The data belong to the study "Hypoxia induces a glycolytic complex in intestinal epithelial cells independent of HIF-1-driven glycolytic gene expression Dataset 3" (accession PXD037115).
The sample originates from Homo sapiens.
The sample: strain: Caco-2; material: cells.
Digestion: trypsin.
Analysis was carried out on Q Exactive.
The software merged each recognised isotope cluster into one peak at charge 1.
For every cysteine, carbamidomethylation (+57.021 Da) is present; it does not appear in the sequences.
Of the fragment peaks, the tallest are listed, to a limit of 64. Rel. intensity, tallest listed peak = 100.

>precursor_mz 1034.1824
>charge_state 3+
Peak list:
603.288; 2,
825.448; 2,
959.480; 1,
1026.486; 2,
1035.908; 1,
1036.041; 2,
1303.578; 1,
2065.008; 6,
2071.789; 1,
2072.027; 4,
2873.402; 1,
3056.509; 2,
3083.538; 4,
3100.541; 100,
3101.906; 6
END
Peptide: NIILEEGKEILVGDVGQTVDDPYATFVK, carrying a calcium ion in place of two protons (+37.947 Da) at an undetermined site - toss-up, 40%
Observed mass: 3099.525 Da
What each peak is: 825.448 (y7), 2873.402 (y26), 3100.541 (precursor)